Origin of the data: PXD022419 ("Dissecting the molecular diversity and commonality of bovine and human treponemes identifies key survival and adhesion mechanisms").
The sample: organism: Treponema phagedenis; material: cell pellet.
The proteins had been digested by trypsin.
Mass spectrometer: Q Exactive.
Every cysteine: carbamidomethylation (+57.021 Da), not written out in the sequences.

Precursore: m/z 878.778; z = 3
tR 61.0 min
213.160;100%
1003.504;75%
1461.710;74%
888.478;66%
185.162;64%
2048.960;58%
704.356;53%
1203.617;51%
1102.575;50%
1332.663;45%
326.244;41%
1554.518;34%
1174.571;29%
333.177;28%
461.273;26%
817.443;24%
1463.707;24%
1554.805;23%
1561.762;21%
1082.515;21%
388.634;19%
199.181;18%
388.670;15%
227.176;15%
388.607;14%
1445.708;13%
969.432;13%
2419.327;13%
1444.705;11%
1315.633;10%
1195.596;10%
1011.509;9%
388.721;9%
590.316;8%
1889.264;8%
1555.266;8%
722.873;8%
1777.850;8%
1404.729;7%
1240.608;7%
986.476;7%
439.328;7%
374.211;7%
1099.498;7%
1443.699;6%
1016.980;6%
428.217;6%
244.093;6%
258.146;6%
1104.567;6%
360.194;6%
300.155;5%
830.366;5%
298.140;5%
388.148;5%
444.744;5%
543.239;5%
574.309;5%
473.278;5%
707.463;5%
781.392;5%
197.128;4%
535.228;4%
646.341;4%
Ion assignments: 185.162 [a2], 199.181 [II-CO internal], 213.160 [b2], 227.176 [II internal], 244.093 [NE internal], 258.146 [y2-H2O], 300.155 [DAL internal], 326.244 [b3], 333.177 [y3], 374.211 [ILM[+15.9949] internal], 428.217 [ALNE internal], 439.328 [b4], 444.744 [y8 2+], 461.273 [y4], 590.316 [y5], 704.356 [y6], 817.443 [y7], 888.478 [y8], 986.476 [y9-NH3], 1003.504 [y9], 1102.575 [y10], 1203.617 [y11], 1315.633 [y12-NH3], 1332.663 [y12], 1443.699 [y13-H2O], 1444.705 [y13-H2O M+1], 1445.708 [y13-H2O M+2], 1461.710 [y13], 2048.960 [y20]
Assignment: VIILM[+15.9949]GSGADTVEETVDALNEKGEK, probability 0.99
Modifications: oxidation on M5
Calculated monoisotopic mass: 2633.3106 Da
Measured neutral mass: 2633.312 Da
Residues the ladder does not order: V1-I2, G6-V12, G23-K25